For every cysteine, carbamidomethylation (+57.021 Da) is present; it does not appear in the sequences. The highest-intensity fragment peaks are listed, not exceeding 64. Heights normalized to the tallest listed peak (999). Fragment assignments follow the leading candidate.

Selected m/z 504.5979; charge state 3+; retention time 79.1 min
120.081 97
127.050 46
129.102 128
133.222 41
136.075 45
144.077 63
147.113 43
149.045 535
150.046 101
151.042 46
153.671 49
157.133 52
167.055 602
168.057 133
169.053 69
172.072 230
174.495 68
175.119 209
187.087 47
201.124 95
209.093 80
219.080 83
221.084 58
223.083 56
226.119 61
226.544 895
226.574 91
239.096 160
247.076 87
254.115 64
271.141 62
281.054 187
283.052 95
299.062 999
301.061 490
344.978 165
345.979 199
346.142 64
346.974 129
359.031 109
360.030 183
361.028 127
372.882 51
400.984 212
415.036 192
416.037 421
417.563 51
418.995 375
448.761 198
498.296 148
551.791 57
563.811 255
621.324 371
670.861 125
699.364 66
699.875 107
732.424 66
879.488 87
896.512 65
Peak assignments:
y1	175.119
y7	896.512
y7^2	448.761
y8^2	498.296
y9^2	563.811
y10^2	621.324
y11^2	670.861
y12^2	699.364
b2	172.072
b3	271.141
y6-NH3	732.424
y7-NH3	879.488
b3-NH3	254.115
a2	144.077
VDM internal	346.142
imm. F	120.081
Likeliest peptide: NGVDMVFASFIRR
How sure: very high, 99%
PTMs: none | Elemental formula: C67H106N20O18S | Calculated mass: 1510.7715 Da | Matched intensity: 22% | Bonds covered: 7 of 12 | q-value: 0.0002 | Neutral mass: 1510.772 Da | Residues whose order the peaks leave open: F7-R12

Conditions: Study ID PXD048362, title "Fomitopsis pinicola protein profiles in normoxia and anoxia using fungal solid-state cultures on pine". Organism of origin: Fomitopsis pinicola. The proteins had been digested by trypsin. The mass spectrometer used for acquisition was Orbitrap Exploris 480.